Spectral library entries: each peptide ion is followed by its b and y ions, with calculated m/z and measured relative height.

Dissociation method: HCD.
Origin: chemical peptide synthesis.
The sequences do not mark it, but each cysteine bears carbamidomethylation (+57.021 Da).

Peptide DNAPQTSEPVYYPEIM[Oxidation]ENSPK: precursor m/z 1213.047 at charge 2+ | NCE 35
147.113	3 y1,
230.077	51 b2,
244.166	27 y2,
301.114	32 b3,
331.198	17 y3,
398.167	7 b4,
445.241	19 y4,
526.226	30 b5,
574.283	14 y5,
627.273	21 b6,
714.305	10 b7,
721.319	34 y6,
791.877	3 y13 2+,
834.403	18 y7,
843.348	18 b8,
963.445	4 y8,
1060.498	100 y9,
1062.993	11 y18 2+,
1223.561	30 y10,
1386.625	16 y11,
1582.746	17 y13

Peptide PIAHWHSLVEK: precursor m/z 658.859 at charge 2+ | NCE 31
147.113	56 y1,
211.144	58 b2,
276.155	67 y2,
282.181	41 b3,
371.693	8 b6 2+,
375.224	29 y3,
415.209	43 b7 2+,
419.240	38 b4,
471.751	50 b8 2+,
488.308	13 y4,
518.272	49 y8 2+,
521.285	31 b9 2+,
553.791	100 y9 2+,
575.340	44 y5,
585.806	32 b10 2+,
605.319	36 b5,
610.333	31 y10 2+,
712.399	67 y6,
742.378	27 b6,
829.410	23 b7,
898.478	87 y7,
942.494	33 b8,
1035.537	45 y8,
1041.563	42 b9,
1106.574	60 y9,
1170.605	26 b10,
1219.658	7 y10

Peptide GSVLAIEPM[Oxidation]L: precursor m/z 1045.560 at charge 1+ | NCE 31
244.129	3 b3,
279.137	17 y2,
357.213	6 b4,
376.190	100 y3,
428.250	19 b5,
505.233	3 y4,
541.334	5 b6,
670.377	2 b7

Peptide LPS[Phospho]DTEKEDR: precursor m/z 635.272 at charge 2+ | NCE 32
175.119	91 y1,
211.144	46 b2,
290.146	78 y2,
378.142	13 b3,
389.190	23 y6 2+,
419.188	32 y3,
446.704	28 y7 2+,
493.169	13 b4,
547.283	39 y4,
578.730	37 y9 2+,
676.326	25 y5,
777.374	57 y6,
851.355	7 b7,
892.401	100 y7,
1059.399	32 y8,
1095.424	7 b9

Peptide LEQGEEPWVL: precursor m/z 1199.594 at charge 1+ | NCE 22
371.193	3 b3,
514.302	73 y4,
557.257	3 b5,
643.345	11 y5,
686.299	46 b6,
783.352	5 b7,
829.409	5 y7,
957.468	13 y8,
969.431	21 b8,
1068.500	100 b9

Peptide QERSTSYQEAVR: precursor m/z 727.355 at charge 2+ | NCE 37
175.119	100 y1,
258.108	20 b2,
345.224	59 y3,
414.210	20 b3,
474.267	9 y4,
490.725	8 b8 2+,
555.247	27 b9 2+,
598.805	58 y10 2+,
602.326	25 y5,
663.326	8 y11 2+,
689.321	18 b6,
765.389	25 y6,
852.421	68 y7,
953.469	42 y8,
980.443	12 b8,
1040.501	61 y9,
1109.486	43 b9,
1180.523	28 b10,
1279.591	11 b11

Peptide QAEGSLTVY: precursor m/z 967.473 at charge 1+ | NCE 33
200.103	86 b2,
281.150	34 y2,
329.146	100 b3,
386.167	34 b4,
473.199	66 b5,
586.283	48 b6,
639.335	7 y6,
687.331	41 b7,
768.377	62 y7,
786.399	21 b8